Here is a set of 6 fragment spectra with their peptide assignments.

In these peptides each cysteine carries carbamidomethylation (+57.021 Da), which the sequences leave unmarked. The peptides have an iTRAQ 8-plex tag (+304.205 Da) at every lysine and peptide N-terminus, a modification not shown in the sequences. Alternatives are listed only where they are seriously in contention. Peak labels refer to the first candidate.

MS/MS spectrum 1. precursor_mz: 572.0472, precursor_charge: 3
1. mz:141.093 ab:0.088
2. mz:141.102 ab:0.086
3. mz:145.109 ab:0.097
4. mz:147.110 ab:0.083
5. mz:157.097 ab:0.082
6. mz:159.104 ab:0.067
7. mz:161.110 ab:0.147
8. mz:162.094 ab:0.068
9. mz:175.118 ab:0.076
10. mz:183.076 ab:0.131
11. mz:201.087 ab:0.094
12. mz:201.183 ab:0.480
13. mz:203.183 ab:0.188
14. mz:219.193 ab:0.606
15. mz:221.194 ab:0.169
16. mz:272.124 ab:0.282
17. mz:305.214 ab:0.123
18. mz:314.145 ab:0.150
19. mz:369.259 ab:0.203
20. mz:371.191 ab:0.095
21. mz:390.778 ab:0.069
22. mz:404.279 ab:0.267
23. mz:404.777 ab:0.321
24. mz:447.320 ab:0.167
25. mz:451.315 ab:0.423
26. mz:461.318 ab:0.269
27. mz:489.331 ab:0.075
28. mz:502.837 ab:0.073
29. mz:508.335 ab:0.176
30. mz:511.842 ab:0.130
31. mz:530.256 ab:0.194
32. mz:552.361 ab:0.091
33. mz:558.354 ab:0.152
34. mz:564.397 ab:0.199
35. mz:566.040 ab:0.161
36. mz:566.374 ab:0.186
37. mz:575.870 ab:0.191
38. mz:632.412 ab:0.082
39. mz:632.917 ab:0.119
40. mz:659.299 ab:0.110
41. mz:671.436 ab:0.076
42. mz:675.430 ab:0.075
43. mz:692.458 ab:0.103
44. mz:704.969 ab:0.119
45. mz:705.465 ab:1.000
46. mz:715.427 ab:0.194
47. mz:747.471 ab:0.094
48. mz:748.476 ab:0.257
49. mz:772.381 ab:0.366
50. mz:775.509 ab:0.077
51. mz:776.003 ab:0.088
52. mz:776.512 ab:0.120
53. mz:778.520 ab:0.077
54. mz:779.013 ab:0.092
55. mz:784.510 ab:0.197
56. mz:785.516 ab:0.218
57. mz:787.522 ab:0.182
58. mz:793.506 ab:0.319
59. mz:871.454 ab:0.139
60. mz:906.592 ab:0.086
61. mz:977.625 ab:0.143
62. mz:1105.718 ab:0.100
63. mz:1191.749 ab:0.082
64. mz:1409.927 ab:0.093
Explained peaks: {"y1 +K": 451.315, "y2 +L": 564.397, "y3 +Q": 692.458, "y4 +T": 793.506, "y5 +L": 906.592, "y6 +A": 977.625, "b1²⁺ +K": 369.259, "b2²⁺ +A": 404.777, "b3²⁺ +L": 461.318, "b4²⁺ +T": 511.842, "b5²⁺ +Q": 575.870, "b6²⁺ +L": 632.412, "y3-NH3": 675.430, "b4-H2O²⁺": 502.837, "parent-H2O³⁺": 566.040, "parent-NH3³⁺": 566.374, "intact tag": 305.214, "b6²⁺ isotope": 632.917}
Candidate: KALTQLK
Reliability: firm, 99%
Modified residues: only the fixed ones | Observed mass: 1713.120 Da

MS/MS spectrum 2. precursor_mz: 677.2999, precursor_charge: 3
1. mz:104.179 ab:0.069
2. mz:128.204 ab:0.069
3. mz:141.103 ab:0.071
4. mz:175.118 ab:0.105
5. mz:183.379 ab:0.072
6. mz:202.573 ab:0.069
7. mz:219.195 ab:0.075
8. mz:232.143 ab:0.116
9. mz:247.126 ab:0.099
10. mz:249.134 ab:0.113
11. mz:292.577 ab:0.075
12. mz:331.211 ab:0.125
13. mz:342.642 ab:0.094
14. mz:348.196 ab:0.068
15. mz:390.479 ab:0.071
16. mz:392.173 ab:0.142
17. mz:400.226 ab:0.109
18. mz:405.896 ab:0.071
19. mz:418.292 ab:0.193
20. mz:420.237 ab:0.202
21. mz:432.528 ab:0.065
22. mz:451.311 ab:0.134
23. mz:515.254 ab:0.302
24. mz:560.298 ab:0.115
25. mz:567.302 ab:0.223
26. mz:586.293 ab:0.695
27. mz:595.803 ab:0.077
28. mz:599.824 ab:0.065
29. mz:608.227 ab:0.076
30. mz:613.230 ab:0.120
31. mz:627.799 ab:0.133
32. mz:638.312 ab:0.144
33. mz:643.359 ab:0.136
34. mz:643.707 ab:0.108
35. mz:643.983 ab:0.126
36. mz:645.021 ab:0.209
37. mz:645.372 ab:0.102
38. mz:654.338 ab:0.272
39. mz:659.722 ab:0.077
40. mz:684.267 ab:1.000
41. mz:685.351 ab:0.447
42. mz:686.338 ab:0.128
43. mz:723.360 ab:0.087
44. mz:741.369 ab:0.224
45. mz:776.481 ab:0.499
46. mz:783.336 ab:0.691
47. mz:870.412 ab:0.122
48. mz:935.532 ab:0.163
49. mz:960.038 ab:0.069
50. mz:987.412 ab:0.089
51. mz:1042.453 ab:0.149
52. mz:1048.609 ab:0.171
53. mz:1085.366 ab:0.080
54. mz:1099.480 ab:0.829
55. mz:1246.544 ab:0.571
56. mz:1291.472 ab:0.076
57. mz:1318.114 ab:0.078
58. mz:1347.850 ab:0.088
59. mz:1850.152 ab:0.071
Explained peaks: {"y1 +R": 175.118, "y2 +G": 232.143, "y3 +V": 331.211, "y5 +DS(+79.97)": 613.230, "y6 +A": 684.267, "y6²⁺": 342.642, "y7 +V": 783.336, "y7²⁺": 392.173, "y9 +GF": 987.412, "b1 +D": 420.237, "b2 +F": 567.302, "b3 +S": 654.338, "b4 +S": 741.369, "b5 +E": 870.412, "b7 +GD": 1042.453, "b8 +G": 1099.480, "b9 +F": 1246.544, "y4-H3PO4": 400.226, "y5-H3PO4": 515.254, "y6-H3PO4": 586.293, "y7-H3PO4": 685.351, "b4-H2O": 723.360}
Candidate: DFSSEGDGFVADS(+79.97)VGR selected as M+1
Reliability: firm, 99%
Modified residues: phosphorylation on S13 | Observed mass: 2028.878 Da (M+1 peak)

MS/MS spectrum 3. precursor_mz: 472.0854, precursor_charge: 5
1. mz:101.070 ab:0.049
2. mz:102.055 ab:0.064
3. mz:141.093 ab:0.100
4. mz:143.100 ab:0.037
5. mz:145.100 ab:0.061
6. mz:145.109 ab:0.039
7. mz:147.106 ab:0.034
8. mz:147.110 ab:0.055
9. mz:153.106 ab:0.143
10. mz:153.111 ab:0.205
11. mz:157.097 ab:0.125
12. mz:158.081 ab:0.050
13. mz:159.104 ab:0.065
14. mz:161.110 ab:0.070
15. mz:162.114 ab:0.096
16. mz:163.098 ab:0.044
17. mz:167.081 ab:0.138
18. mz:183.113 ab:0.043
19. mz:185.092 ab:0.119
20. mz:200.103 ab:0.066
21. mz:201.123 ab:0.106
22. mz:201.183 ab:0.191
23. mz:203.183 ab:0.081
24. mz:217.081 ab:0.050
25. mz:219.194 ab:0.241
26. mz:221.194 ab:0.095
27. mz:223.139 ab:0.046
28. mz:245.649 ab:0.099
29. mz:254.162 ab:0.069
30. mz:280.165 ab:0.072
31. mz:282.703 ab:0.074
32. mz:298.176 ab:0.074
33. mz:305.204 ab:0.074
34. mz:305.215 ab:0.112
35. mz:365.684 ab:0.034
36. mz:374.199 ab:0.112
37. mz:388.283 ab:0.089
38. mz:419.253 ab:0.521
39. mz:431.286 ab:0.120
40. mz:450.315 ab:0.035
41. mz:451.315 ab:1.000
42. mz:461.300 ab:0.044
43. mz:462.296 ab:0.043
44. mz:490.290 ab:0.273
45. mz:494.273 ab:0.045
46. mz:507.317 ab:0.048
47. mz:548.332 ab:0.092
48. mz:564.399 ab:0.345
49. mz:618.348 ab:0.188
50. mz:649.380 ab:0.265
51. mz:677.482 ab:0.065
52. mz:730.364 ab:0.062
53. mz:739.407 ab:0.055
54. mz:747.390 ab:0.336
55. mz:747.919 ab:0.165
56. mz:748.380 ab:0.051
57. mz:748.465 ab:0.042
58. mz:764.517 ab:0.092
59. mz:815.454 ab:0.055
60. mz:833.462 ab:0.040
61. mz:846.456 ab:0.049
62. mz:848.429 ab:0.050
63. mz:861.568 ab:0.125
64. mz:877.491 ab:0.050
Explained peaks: {"y1 +K": 451.315, "y2 +I": 564.399, "y2²⁺": 282.703, "y3 +L": 677.482, "y4 +S": 764.517, "y5 +P": 861.568, "y5²⁺": 431.286, "b1 +N": 419.253, "b2 +A": 490.290, "b3 +Q": 618.348, "b4 +E": 747.390, "b5 +V": 846.456, "b8²⁺ +TDK": 747.919, "b4-NH3": 730.364, "b8-NH3²⁺": 739.407, "a2": 462.296, "internal PS-CO": 157.097, "internal PS-H2O": 167.081, "internal VT-H2O": 183.113, "internal PS": 185.092, "internal AQ": 200.103, "internal VT": 201.123, "internal TD": 217.081, "internal PSL-H2O": 280.165, "internal PSL": 298.176, "internal DK": 548.332, "internal TDK": 649.380, "Q immonium": 101.070, "E immonium": 102.055, "intact tag": 305.215, "b4 isotope": 748.380}
Candidate: NAQEVTDKPSLIK selected as M+1
Reliability: firm, 99%
Modified residues: only the fixed ones | Observed mass: 2355.391 Da (M+1 peak)

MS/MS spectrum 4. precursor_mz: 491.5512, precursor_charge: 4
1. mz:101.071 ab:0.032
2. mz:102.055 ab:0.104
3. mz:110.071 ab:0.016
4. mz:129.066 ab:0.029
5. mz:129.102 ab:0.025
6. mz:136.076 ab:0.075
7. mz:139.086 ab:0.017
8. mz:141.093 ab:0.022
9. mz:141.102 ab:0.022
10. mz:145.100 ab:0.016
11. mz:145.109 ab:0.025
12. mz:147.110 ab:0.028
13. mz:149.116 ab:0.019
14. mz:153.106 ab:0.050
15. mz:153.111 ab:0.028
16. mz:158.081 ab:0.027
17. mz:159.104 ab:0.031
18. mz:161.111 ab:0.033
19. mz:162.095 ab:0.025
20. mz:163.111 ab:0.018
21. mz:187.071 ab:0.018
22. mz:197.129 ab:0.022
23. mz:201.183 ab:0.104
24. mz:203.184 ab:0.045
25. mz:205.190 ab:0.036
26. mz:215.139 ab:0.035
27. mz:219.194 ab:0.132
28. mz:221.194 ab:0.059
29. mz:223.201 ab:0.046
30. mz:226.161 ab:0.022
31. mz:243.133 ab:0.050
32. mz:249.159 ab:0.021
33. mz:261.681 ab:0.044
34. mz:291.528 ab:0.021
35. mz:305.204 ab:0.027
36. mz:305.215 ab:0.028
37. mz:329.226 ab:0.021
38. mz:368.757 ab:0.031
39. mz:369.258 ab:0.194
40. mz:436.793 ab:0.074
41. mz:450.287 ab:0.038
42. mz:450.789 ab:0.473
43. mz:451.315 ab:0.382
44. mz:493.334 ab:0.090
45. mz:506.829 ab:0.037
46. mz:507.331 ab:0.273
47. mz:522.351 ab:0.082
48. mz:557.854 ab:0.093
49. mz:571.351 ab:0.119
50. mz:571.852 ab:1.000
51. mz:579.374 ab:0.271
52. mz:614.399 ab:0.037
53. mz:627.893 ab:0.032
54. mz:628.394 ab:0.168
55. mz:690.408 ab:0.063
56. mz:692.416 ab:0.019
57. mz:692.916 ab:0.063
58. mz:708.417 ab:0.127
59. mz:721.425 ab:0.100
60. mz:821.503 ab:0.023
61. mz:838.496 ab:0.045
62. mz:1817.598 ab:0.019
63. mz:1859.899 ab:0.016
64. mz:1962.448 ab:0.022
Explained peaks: {"y1 +K": 451.315, "y1²⁺": 226.161, "y2 +A": 522.351, "y2²⁺": 261.681, "y3 +G": 579.374, "y4 +E": 708.417, "y5 +I": 821.503, "b1²⁺ +K": 369.258, "b2²⁺ +Y": 450.789, "b3²⁺ +I": 507.331, "b4²⁺ +E": 571.852, "b5²⁺ +I": 628.394, "b6²⁺ +E": 692.916, "b7²⁺ +G": 721.425, "y4-H2O": 690.408, "internal GA-CO": 101.071, "internal GA": 129.066, "internal EG": 187.071, "internal IE-CO": 215.139, "internal IE": 243.133, "E immonium": 102.055, "Y immonium": 136.076, "intact tag": 305.215}
Candidate: KYIEIEGAK
Reliability: firm, 99%
Modified residues: only the fixed ones | Observed mass: 1962.176 Da

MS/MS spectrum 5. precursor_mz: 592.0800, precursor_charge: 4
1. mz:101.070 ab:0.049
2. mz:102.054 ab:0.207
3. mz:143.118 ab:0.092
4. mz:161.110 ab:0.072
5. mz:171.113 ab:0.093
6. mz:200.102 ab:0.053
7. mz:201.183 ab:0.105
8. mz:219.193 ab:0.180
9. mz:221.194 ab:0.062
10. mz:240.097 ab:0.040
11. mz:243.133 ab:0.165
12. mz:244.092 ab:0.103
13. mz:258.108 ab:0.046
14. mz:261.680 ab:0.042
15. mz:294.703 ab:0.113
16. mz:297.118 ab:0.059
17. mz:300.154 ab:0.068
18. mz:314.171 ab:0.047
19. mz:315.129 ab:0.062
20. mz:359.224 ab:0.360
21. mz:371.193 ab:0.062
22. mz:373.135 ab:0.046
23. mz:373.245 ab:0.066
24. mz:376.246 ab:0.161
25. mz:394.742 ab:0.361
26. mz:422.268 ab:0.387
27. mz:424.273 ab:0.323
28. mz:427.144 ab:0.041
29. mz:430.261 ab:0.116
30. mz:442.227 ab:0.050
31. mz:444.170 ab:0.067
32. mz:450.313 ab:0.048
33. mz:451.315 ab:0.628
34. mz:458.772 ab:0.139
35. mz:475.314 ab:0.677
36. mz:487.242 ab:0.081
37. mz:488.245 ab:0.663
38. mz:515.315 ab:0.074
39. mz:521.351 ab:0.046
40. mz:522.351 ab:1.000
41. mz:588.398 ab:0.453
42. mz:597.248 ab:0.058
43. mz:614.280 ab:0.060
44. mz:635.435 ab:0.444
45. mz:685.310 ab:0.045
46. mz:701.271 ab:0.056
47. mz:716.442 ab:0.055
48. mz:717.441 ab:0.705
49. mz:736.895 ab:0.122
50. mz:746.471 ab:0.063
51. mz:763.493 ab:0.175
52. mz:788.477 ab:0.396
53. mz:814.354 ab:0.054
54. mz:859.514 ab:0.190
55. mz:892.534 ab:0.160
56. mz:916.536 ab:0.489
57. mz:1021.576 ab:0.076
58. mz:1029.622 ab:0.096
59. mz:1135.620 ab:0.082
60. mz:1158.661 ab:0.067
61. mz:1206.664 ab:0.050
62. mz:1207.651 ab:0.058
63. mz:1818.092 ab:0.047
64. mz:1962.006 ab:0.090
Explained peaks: {"y1 +K": 451.315, "y2 +A": 522.351, "y2²⁺": 261.680, "y3 +L": 635.435, "y4 +Q": 763.493, "y5 +E": 892.534, "y6 +E": 1021.576, "y7 +N": 1135.620, "y8 +A": 1206.664, "b1 +A": 376.246, "b2 +V": 475.314, "b3 +I": 588.398, "b4 +E": 717.441, "b5 +A": 788.477, "b6 +A": 859.514, "b7 +G": 916.536, "b8 +L": 1029.622, "b9 +E": 1158.661, "y4-NH3": 746.471, "internal GL-CO": 143.118, "internal GL": 171.113, "internal AAG": 200.102, "internal EQ-H2O": 240.097, "internal IE": 243.133, "internal NE": 244.092, "internal EQ": 258.108, "internal EAN-H2O": 297.118, "internal GLE": 300.154, "internal IEA": 314.171, "internal EAN": 315.129, "internal EQL": 371.193, "internal NEE": 373.135, "internal EQLA": 442.227, "internal EANE": 444.170, "Q immonium": 101.070, "E immonium": 102.054, "y8 isotope": 1207.651}
Candidate: AVIEAAGLEANEEQLAK selected as M+1
Reliability: good, 85%
Not ruled out: AVIEAAGLEAN(+0.98)EEQLAK (speculative, 10%)
The 1 Da shift has two readings: isotope or deamidation.
Modified residues: only the fixed ones | Observed mass: 2364.291 Da (M+1 peak)

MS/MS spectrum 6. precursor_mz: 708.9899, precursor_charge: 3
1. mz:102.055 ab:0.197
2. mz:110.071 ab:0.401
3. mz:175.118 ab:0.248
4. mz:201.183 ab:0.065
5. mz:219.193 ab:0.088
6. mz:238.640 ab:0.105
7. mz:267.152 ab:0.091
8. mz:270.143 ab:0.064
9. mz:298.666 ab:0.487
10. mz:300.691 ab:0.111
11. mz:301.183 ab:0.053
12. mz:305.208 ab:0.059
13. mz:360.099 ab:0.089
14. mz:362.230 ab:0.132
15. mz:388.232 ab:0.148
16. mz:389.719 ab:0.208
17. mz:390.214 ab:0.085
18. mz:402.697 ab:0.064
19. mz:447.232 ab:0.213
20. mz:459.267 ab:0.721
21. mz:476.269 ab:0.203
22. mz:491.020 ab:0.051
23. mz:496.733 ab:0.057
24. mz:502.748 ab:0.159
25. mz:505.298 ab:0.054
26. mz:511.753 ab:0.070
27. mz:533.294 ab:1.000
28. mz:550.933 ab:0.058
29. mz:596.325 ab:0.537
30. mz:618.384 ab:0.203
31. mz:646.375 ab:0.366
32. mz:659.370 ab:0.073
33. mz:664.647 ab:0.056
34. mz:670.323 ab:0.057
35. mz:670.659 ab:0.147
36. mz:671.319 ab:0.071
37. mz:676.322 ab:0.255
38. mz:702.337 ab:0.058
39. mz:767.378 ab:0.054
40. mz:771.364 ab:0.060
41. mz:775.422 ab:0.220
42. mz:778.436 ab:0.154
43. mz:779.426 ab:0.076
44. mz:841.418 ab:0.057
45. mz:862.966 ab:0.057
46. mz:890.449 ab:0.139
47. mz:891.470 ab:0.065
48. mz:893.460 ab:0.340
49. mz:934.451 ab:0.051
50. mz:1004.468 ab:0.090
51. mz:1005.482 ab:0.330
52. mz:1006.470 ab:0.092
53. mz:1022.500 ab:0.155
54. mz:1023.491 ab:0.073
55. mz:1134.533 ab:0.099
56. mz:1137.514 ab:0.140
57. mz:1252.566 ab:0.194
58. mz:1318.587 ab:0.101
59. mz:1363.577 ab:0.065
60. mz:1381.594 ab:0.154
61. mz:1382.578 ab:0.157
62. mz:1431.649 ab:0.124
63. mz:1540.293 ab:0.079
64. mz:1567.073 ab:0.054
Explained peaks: {"y1 +R": 175.118, "y3 +NV": 388.232, "y4 +A": 459.267, "y5 +H": 596.325, "y5²⁺": 298.666, "b1 +G": 362.230, "b2 +N": 476.269, "b3 +G": 533.294, "b4 +I": 646.375, "b5 +E": 775.422, "b6 +D": 890.449, "b7 +D": 1005.482, "b8 +E": 1134.533, "y7-H3PO4": 778.436, "y7-H3PO4²⁺": 389.719, "y8-H3PO4": 893.460, "y8-H3PO4²⁺": 447.232, "y9-H3PO4": 1022.500, "y9-H3PO4²⁺": 511.753, "y10-H3PO4": 1137.514, "y11-H3PO4": 1252.566, "y12-H3PO4": 1381.594, "b10-H3PO4": 1318.587, "b11-H3PO4": 1431.649, "a3": 505.298, "a4": 618.384, "parent-H3PO4³⁺": 676.322, "internal EDD": 360.099, "E immonium": 102.055, "H immonium": 110.071, "intact tag": 305.208, "y7-H3PO4²⁺ isotope": 390.214, "y7-H3PO4 isotope": 779.426, "b7 isotope": 1006.470, "y9-H3PO4 isotope": 1023.491, "y12-H3PO4 isotope": 1382.578}
Candidate: GNGIEDDEDS(+79.97)LHANVR
Reliability: firm, 99%
Modified residues: phosphorylation on S10 | Observed mass: 2123.948 Da

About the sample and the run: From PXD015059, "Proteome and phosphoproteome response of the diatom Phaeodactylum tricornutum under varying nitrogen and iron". Origin (species): Phaeodactylum tricornutum. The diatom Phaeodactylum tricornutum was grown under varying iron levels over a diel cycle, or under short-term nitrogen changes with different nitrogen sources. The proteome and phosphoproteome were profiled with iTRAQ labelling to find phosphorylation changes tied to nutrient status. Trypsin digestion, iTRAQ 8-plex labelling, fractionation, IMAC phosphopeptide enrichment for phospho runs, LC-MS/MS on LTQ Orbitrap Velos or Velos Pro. Spectrometer: LTQ Orbitrap Velos.